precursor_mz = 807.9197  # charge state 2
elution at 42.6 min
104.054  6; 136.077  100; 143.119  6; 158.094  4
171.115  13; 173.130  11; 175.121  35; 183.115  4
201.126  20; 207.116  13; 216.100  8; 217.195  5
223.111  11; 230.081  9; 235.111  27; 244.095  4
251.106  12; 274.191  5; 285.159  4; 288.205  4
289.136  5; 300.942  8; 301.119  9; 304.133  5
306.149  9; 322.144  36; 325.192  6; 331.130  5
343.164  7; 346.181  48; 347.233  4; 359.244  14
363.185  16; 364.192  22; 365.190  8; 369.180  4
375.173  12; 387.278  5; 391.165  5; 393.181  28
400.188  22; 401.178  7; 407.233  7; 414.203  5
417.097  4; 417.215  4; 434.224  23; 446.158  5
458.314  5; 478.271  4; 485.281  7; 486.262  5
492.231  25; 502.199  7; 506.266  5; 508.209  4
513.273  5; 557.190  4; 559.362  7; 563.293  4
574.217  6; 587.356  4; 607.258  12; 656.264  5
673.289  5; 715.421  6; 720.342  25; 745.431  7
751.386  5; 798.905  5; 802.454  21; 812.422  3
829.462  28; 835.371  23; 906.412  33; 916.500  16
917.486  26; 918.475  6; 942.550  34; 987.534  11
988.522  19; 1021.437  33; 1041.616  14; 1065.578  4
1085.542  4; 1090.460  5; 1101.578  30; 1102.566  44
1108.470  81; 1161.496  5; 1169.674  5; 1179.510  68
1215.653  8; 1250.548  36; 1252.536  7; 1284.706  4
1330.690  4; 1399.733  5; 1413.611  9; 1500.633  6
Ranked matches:
  TNDDQVINQEALVR (90%)
Mods: none
Chemical formula: C66H111N21O26
Calculated mass: 1613.8009 Da
Precursor error: +14.8 ppm
Matched intensity: 14%
Protein: DEAD/DEAH box helicase family protein (KII88_09180, A0AB35G1V1)
Taxon: Leuconostoc gelidum
Stretches of unproven order: T1-N2
Peak annotations: 158.09 = y1-NH3, 175.12 = y1, 216.10 = b2, 274.19 = y2, 331.13 = b3, 387.28 = y3, 446.16 = b4, 458.31 = y4, 557.19 = b5-NH3, 574.22 = b5, 587.36 = y5, 656.26 = b6-NH3, 673.29 = b6, 715.42 = y6, 798.91 = prec-H2O 2+, 829.46 = y7, 942.55 = y8, 1041.62 = y9, 1169.67 = y10, 1284.71 = y11, 1399.73 = y12
Likely co-fragmented peptide: ISYAASDADLDEGMR [z=2] - 201.13 = b2, 363.19 = y3, 364.19 = b3, 492.23 = y4, 506.27 = b5, 607.26 = y5, 720.34 = y6, 835.37 = y7, 906.41 = y8, 1021.44 = y9, 1108.47 = y10, 1179.51 = y11, 1250.55 = y12, 1413.61 = y13

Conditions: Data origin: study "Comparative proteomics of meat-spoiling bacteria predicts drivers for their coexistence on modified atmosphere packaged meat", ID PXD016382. The sample: material: bacterial cells; medium: meat simulation medium; time: exponential growth phase. Protease: trypsin. Instrument: Q Exactive HF-X, HCD.